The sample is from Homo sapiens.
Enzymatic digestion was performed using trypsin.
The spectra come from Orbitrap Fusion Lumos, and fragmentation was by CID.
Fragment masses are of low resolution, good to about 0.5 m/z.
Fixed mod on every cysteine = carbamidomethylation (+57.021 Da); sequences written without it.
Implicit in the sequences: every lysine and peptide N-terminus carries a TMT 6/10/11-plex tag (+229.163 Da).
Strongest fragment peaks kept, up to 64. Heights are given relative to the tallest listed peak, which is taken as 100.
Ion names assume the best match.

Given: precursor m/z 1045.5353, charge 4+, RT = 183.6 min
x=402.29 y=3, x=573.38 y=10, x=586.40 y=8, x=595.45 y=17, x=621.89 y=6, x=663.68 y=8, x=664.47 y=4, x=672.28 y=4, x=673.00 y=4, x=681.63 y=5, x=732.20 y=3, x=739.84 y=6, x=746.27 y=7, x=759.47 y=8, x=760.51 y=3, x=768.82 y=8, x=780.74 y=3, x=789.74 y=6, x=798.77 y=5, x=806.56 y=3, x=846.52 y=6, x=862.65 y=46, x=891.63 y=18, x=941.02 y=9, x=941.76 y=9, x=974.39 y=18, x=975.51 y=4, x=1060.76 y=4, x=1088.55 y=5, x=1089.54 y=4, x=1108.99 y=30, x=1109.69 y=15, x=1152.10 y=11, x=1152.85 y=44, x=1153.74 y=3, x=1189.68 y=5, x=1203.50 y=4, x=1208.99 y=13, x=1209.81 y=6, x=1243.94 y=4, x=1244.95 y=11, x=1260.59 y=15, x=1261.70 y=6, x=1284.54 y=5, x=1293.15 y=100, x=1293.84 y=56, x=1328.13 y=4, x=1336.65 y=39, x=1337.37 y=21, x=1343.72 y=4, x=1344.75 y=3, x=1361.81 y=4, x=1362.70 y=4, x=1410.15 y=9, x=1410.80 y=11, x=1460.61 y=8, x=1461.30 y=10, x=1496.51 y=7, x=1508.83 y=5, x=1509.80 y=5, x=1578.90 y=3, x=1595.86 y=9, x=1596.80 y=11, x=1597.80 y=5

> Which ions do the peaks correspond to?
y3 +LNR 402.29, y17++ 941.02, y20++ +PTH 1108.99, y21++ +S 1152.10, y22++ +I 1208.99, y24++ +PA 1293.15, y25++ +S 1336.65, y25+++ 891.63, y26++ +F 1410.15, y27++ +T 1460.61, b3 +EVD 573.38, b4 +W 759.47, b5 +S 846.52, b7 +QN 1088.55, b8 +T 1189.68, b8++ 595.45, b9 +A 1260.59, b10 +T 1361.81, b11 +F 1508.83, b12 +S 1595.86, y12-NH3 1410.80, b10-H2O 1343.72, b4 13C 760.51, b7 13C 1089.54, b9 13C 1261.70, b10 13C 1362.70, b11 13C 1509.80, b12 13C 1596.80

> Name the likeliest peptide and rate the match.
EVDWSQNTATFSPAISPTHPGEGLVLRPLCTADLNR (firm, 99%)

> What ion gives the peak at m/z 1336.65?
The peak at m/z 1336.65 is the ion y25++, which here means the last 25 residues (SPAISPTHPGEGLVLRPLCTADLNR), charge 2+.

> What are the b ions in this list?
b3, b4, b5, b7, b8, b9, b10, b11 and b12.

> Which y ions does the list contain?
y3, y17, y20, y21, y22, y24, y25, y26 and y27.